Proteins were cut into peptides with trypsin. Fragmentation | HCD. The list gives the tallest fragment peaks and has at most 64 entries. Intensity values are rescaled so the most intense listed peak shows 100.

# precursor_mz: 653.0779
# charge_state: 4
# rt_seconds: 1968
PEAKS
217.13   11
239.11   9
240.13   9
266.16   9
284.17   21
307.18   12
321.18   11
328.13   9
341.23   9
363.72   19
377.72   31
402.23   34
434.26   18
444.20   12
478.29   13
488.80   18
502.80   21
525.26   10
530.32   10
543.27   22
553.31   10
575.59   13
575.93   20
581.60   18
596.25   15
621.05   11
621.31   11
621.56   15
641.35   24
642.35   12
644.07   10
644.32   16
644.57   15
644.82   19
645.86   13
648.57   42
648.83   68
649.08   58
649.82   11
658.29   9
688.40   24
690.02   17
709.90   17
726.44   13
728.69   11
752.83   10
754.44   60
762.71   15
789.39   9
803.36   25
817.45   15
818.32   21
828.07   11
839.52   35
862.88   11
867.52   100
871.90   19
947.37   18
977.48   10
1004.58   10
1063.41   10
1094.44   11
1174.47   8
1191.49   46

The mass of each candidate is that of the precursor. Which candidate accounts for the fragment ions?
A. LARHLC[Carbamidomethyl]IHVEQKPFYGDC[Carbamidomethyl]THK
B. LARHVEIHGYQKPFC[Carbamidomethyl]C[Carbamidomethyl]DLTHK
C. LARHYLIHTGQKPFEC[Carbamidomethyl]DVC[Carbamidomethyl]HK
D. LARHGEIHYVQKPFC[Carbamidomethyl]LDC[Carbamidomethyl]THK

C. Matched b and y ions per candidate: 3 for A, 3 for B, 26 for C and 3 for D.

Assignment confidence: 99%
Annotated peaks: y2+ at 284.17, y3+ at 444.20, y4+ at 543.27, y5+ at 658.29, y6+ at 818.32, y7+ at 947.37, y8+ at 1094.44, y9+ at 1191.49, y9++ at 596.25, y12++ at 752.83, y13++ at 803.36, y14++ at 871.90, y14+++ at 581.60, b3+ at 341.23, b4+ at 478.29, b5+ at 641.35, b5++ at 321.18, b6+ at 754.44, b6++ at 377.72, b7+ at 867.52, b7++ at 434.26, b8+ at 1004.58, b8++ at 502.80, b9++ at 553.31, b11++ at 645.86, b12++ at 709.90, y2-H2O+ at 266.16, y4-H2O+ at 525.26, y9-NH3+ at 1174.47, y14-H2O++ at 862.88, a6+ at 726.44, a7+ at 839.52, precursor-H2O++++ at 648.57, precursor-NH3++++ at 648.83, internal-HT at 239.11, precursor-NH3++++ isotope at 649.08